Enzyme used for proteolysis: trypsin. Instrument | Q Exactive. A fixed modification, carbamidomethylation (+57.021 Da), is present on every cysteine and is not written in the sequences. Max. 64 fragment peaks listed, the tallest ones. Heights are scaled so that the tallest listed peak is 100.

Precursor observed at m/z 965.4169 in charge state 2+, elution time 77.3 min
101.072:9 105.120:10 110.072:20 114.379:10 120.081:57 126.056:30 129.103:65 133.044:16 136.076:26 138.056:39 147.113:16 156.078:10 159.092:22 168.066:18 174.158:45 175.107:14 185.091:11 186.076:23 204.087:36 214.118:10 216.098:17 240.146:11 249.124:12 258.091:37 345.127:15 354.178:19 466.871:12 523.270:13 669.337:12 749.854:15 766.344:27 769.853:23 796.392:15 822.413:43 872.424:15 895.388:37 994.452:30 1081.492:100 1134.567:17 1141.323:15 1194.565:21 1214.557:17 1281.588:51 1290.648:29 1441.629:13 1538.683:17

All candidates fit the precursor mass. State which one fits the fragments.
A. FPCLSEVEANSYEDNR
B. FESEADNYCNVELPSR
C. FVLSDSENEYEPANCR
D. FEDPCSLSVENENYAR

Candidate D: FEDPCSLSVENENYAR.

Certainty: 99%
Fragment matches:
ion	m/z
imm(F)	120.081
imm(C(cam))	133.044
imm(Y)	136.076
a2	249.124
y4	523.270
y6	766.344
y13^2+	769.853
y7	895.388
y8	994.452
y9	1081.492
y10	1194.565
y11	1281.588
y12	1441.629
y13	1538.683